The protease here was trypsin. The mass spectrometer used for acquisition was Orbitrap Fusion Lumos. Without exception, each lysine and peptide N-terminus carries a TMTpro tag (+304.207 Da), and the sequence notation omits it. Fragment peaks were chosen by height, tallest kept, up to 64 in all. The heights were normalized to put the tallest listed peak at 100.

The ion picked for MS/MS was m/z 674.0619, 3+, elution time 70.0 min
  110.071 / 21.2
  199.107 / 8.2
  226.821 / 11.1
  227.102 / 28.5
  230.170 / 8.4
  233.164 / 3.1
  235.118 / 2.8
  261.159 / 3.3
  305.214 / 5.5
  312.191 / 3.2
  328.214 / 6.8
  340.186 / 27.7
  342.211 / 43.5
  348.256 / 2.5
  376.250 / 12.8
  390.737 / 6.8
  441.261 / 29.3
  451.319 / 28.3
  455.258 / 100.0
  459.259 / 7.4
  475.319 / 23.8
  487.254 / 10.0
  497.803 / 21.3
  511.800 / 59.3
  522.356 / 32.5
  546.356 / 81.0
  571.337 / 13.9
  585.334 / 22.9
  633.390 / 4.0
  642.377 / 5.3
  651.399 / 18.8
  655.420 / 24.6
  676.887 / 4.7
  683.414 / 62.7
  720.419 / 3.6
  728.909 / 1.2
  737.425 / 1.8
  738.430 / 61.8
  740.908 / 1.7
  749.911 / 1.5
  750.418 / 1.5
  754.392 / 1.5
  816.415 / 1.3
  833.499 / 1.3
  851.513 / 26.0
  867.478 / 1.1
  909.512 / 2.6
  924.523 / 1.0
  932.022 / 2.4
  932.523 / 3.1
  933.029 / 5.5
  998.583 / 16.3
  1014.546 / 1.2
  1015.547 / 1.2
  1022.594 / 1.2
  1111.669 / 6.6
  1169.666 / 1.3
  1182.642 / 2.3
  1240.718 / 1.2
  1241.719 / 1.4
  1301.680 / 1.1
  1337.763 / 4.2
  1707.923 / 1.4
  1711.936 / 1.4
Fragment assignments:
- y1 +K, 451.32
- y2 +A, 522.36
- y3 +E, 651.40
- y4 +S, 738.43
- y5 +L, 851.51
- y6 +F, 998.58
- y7 +L, 1111.67
- y8 +E, 1240.72
- y9 +P, 1337.76
- b1 +A, 376.25
- b2 +V, 475.32
- b3 +A, 546.36
- b4 +H, 683.41
- b4 2+, 342.21
- b5 2+ +P, 390.74
- b6 +E, 909.51
- b6 2+, 455.26
- b7 +L, 1022.59
- b7 2+, 511.80
- b8 +F, 1169.67
- b8 2+, 585.33
- b11 2+ +LSE, 749.91
- y3-H2O, 633.39
- y4-H2O, 720.42
- y5-H2O, 833.50
- y10-H2O 2+, 728.91
- b11-H2O 2+, 740.91
- a1, 348.26
- a4, 655.42
- int(PE-CO), 199.11
- int(PE), 227.10
- int(LF-CO), 233.16
- int(HP), 235.12
- int(LF), 261.16
- int(PEL), 340.19
- int(PELF), 487.25
- Imm-H, 110.07
- whole tag, 305.21
- b11 2+ isotope, 750.42
- y8 isotope, 1241.72
Interpretation: AVAHPELFLSEAK
How sure: near certain, 99%
Modified residues: only the fixed ones; Formula: C81[13C]14H152N18[15N]4O25; Mass error: -0.6 ppm; Matched intensity: 85%; Bond coverage: 12 of 12; Precursor neutral mass: 2019.164 Da